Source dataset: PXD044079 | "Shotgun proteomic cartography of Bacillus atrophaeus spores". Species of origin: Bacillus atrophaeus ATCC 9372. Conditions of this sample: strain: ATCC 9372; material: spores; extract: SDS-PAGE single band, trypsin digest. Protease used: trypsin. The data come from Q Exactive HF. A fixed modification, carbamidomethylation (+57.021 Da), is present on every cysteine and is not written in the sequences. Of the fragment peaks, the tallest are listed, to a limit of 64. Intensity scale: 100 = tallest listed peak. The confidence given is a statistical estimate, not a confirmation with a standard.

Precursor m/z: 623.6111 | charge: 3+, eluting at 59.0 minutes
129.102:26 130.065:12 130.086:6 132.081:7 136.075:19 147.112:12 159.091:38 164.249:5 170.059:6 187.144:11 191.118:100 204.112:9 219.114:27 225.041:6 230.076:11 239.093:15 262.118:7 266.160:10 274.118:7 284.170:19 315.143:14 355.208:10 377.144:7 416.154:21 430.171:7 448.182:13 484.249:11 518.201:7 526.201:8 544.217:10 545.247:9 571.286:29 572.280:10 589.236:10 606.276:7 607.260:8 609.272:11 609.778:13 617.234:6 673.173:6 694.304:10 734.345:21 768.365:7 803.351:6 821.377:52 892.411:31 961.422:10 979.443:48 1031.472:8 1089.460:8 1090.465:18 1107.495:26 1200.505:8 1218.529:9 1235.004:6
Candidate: AFNDWQQSASYSEAHK
Confidence: 99%
Monoisotopic mass: 1867.8125 Da | Precursor error: -0.6 ppm | Explained intensity: 76% | Bonds covered: 12 of 15 | Protein match: ABM domain-containing protein (BATR1942_02675, A0ABM5LUL3) | Stretches of unproven order: A1-F2, N3-D4, W5-Q6
Peaks accounted for: 129.10 [y1-H2O], 130.09 [y1-NH3], 136.08 [immonium Y], 147.11 [y1], 159.09 [immonium W], 191.12 [a2], 219.11 [b2], 230.08 [ND internal], 262.12 [FN internal], 266.16 [y2-H2O], 284.17 [y2], 315.14 [b3-H2O], 355.21 [y3], 377.14 [FND internal], 416.15 [NDW internal], 430.17 [b4-H2O], 448.18 [b4], 484.25 [y4], 544.22 [NDWQ internal], 545.25 [y10-H2O++], 571.29 [y5], 609.27 [y11-H2O++], 609.78 [y11-NH3++], 617.23 [b5-NH3], 734.35 [y6], 821.38 [y7], 892.41 [y8], 979.44 [y9], 1090.47 [y10-NH3], 1107.50 [y10], 1218.53 [y11-NH3]